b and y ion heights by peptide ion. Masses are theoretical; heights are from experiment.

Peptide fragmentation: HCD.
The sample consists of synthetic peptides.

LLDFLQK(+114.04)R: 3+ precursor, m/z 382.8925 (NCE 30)
Masse 175.119, Int. 29 y1+
Masse 227.175, Int. 21 b2+
Masse 329.703, Int. 10 y4++
Masse 342.202, Int. 20 b3+
Masse 417.257, Int. 43 y2+
Masse 545.315, Int. 100 y3+
Masse 658.399, Int. 88 y4+
Masse 805.468, Int. 19 y5+
Masse 920.495, Int. 18 y6+

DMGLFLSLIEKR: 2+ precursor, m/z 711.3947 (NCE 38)
Masse 175.119, Int. 22 y1+
Masse 247.075, Int. 45 b2+
Masse 303.214, Int. 32 y2+
Masse 304.096, Int. 100 b3+
Masse 373.232, Int. 3 y6++
Masse 417.180, Int. 14 b4+
Masse 429.774, Int. 3 y7++
Masse 432.257, Int. 9 y3+
Masse 503.308, Int. 5 y8++
Masse 545.341, Int. 14 y4+
Masse 559.850, Int. 1 y9++
Masse 588.361, Int. 3 y10++
Masse 658.425, Int. 16 y5+
Masse 745.457, Int. 70 y6+
Masse 858.541, Int. 60 y7+
Masse 1005.609, Int. 71 y8+
Masse 1118.693, Int. 5 y9+
Masse 1175.715, Int. 19 y10+

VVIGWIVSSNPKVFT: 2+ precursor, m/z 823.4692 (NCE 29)
Masse 120.066, Int. 4 y1+
Masse 199.144, Int. 100 b2+
Masse 267.134, Int. 25 y2+
Masse 312.228, Int. 14 b3+
Masse 366.202, Int. 2 y3+
Masse 369.250, Int. 30 b4+
Masse 494.297, Int. 6 y4+
Masse 555.329, Int. 53 b5+
Masse 591.350, Int. 57 y5+
Masse 640.872, Int. 2 b12++
Masse 668.413, Int. 31 b6+
Masse 690.406, Int. 4 b13++
Masse 705.393, Int. 13 y6+
Masse 724.401, Int. 4 y13++
Masse 767.481, Int. 10 b7+
Masse 792.425, Int. 16 y7+
Masse 854.513, Int. 3 b8+
Masse 879.457, Int. 47 y8+
Masse 978.525, Int. 69 y9+
Masse 1055.588, Int. 3 b10+
Masse 1091.609, Int. 51 y10+
Masse 1277.689, Int. 16 y11+
Masse 1280.736, Int. 1 b12+
Masse 1334.710, Int. 40 y12+
Masse 1379.805, Int. 11 b13+
Masse 1447.794, Int. 19 y13+

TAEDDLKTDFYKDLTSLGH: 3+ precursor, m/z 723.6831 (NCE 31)
Masse 156.077, Int. 66 y1+
Masse 173.092, Int. 100 b2+
Masse 213.098, Int. 44 y2+
Masse 302.135, Int. 9 b3+
Masse 326.182, Int. 7 y3+
Masse 413.214, Int. 10 y4+
Masse 435.738, Int. 18 y8++
Masse 514.262, Int. 21 y5+
Masse 532.189, Int. 7 b5+
Masse 590.803, Int. 19 y10++
Masse 627.346, Int. 16 y6+
Masse 698.841, Int. 12 y12++
Masse 742.373, Int. 52 y7+
Masse 762.888, Int. 19 y13++
Masse 771.852, Int. 14 b13++
Masse 819.430, Int. 22 y14++
Masse 870.468, Int. 20 y8+
Masse 876.944, Int. 11 y15++
Masse 934.457, Int. 40 y16++
Masse 989.442, Int. 21 b9+
Masse 998.979, Int. 72 y17++
Masse 1034.497, Int. 26 y18++
Masse 1136.511, Int. 12 b10+
Masse 1396.674, Int. 7 y12+

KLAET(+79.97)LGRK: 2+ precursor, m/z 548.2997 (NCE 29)
Masse 147.113, Int. 25 y1+
Masse 242.186, Int. 30 b2+
Masse 303.214, Int. 4 y2+
Masse 313.223, Int. 13 b3+
Masse 360.235, Int. 23 y3+
Masse 427.710, Int. 15 y7++
Masse 442.266, Int. 13 b4+
Masse 473.319, Int. 44 y4+
Masse 475.247, Int. 38 b8++
Masse 484.252, Int. 100 y8++
Masse 623.280, Int. 4 b5+
Masse 654.333, Int. 8 y5+
Masse 783.376, Int. 10 y6+
Masse 854.413, Int. 70 y7+
Masse 949.487, Int. 7 b8+
Masse 967.497, Int. 45 y8+

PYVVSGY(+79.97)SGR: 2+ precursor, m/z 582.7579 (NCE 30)
Masse 175.119, Int. 4 y1+
Masse 232.140, Int. 2 y2+
Masse 261.123, Int. 100 b2+
Masse 319.172, Int. 2 y3+
Masse 360.192, Int. 59 b3+
Masse 403.166, Int. 2 y7++
Masse 459.260, Int. 7 b4+
Masse 546.292, Int. 2 b5+
Masse 562.202, Int. 3 y4+
Masse 619.224, Int. 27 y5+
Masse 706.256, Int. 97 y6+
Masse 805.324, Int. 97 y7+
Masse 904.392, Int. 82 y8+
Masse 1067.456, Int. 23 y9+

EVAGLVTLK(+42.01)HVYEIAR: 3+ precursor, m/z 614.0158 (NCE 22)
Masse 229.118, Int. 14 b2+
Masse 357.177, Int. 2 b4+
Masse 359.240, Int. 1 y3+
Masse 444.240, Int. 5 y7++
Masse 470.261, Int. 3 b5+
Masse 488.283, Int. 2 y4+
Masse 529.293, Int. 8 y8++
Masse 569.329, Int. 2 b6+
Masse 585.835, Int. 10 y9++
Masse 636.359, Int. 73 y10++
Masse 651.346, Int. 4 y5+
Masse 676.882, Int. 2 b12++
Masse 685.893, Int. 100 y11++
Masse 742.435, Int. 13 y12++
Masse 750.414, Int. 2 y6+
Masse 770.946, Int. 35 y13++
Masse 806.464, Int. 71 y14++
Masse 887.473, Int. 3 y7+

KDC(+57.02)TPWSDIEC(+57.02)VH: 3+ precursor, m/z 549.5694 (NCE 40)
Masse 156.077, Int. 100 y1+
Masse 244.129, Int. 8 b2+
Masse 255.145, Int. 22 y2+
Masse 404.160, Int. 5 b3+
Masse 415.176, Int. 18 y3+
Masse 505.208, Int. 24 b4+
Masse 544.218, Int. 25 y4+
Masse 602.260, Int. 10 b5+
Masse 657.302, Int. 11 y5+
Masse 746.316, Int. 2 b12++
Masse 772.329, Int. 7 y6+
Masse 788.340, Int. 4 b6+
Masse 859.361, Int. 9 y7+
Masse 990.399, Int. 7 b8+

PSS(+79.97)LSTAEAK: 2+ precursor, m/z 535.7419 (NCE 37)
Masse 147.113, Int. 77 y1+
Masse 185.092, Int. 58 b2+
Masse 218.150, Int. 100 y2+
Masse 347.193, Int. 30 y3+
Masse 352.090, Int. 21 b3+
Masse 418.230, Int. 34 y4+
Masse 443.700, Int. 22 y8++
Masse 519.277, Int. 32 y5+
Masse 606.309, Int. 82 y6+
Masse 719.393, Int. 23 y7+
Masse 886.392, Int. 14 y8+